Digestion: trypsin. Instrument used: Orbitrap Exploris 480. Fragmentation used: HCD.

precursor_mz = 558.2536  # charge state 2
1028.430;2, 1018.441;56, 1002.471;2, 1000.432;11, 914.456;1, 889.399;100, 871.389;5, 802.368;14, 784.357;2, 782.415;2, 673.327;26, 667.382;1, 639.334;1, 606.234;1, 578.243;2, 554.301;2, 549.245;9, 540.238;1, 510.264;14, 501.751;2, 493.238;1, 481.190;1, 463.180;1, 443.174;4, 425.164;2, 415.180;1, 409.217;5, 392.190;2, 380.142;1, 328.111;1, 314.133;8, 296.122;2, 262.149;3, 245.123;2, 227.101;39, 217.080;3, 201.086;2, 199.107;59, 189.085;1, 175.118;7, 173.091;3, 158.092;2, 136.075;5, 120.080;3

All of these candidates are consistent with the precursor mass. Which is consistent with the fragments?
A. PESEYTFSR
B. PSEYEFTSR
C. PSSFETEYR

Result: A, PESEYTFSR. Totals of matched b and y ions: 12 for A, 7 for B and 2 for C.

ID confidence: firm, 99%
Peak identities:
120.080  immonium F
136.075  immonium Y
158.092  y(1)-NH3
175.118  y(1)
189.085  int ES-CO
199.107  a(2)
217.080  int ES
227.101  b(2)
245.123  y(2)-NH3
262.149  y(2)
296.122  b(3)-H2O
314.133  b(3)
380.142  int SEY
392.190  y(3)-NH3
409.217  y(3)
415.180  a(4)
425.164  b(4)-H2O
443.174  b(4)
481.190  int SEYT
493.238  y(4)-NH3
510.264  y(4)
549.245  p-H2O++
578.243  a(5)
606.234  b(5)
673.327  y(5)
784.357  y(6)-H2O
802.368  y(6)
871.389  y(7)-H2O
889.399  y(7)
1000.432  y(8)-H2O
1018.441  y(8)